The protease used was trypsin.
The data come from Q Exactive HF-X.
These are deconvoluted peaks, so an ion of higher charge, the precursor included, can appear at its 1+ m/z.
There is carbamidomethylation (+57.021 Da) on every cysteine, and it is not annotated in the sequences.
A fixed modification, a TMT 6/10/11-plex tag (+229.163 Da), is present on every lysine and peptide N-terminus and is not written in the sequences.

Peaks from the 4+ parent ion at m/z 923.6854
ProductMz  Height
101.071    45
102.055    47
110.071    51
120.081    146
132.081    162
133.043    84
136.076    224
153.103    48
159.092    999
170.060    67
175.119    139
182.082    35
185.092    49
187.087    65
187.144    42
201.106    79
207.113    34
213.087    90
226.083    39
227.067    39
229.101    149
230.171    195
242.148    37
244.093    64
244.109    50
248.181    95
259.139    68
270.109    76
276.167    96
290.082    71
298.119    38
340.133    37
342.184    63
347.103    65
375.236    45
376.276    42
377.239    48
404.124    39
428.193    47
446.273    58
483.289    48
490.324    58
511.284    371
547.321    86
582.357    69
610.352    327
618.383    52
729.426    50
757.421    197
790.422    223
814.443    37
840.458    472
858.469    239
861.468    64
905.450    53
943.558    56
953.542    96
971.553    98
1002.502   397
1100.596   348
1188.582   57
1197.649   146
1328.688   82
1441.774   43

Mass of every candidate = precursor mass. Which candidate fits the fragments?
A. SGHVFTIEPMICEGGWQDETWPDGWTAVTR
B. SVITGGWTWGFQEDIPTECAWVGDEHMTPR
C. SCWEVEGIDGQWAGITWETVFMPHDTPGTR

Selected: A, SGHVFTIEPMICEGGWQDETWPDGWTAVTR.

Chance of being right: 99%
Interpreted peaks:
- 175.12: y1
- 276.17: y2
- 375.24: y3
- 446.27: y4
- 547.32: y5
- 790.42: y7
- 905.45: y8
- 1002.50: y9
- 1188.58: y10
- 511.28: b3
- 610.35: b4
- 757.42: b5
- 858.47: b6
- 971.55: b7
- 1100.60: b8
- 1197.65: b9
- 1328.69: b10
- 1441.77: b11
- 259.14: y2-NH3
- 840.46: b6-H2O
- 953.54: b7-H2O
- 483.29: a3
- 582.36: a4
- 729.43: a5
- 943.56: a7
- 185.09: internal PD-CO
- 201.11: internal PM-CO
- 213.09: internal PD
- 229.10: internal PM
- 244.09: internal QD
- 244.11: internal GW
- 270.11: internal PDG
- 290.08: internal CE
- 342.18: internal PMI
- 347.10: internal CEG
- 404.12: internal CEGG
- 101.07: imm. Q
- 102.06: imm. E
- 110.07: imm. H
- 120.08: imm. F
- 133.04: imm. C(cam)
- 159.09: imm. W
- 230.17: cleaved tag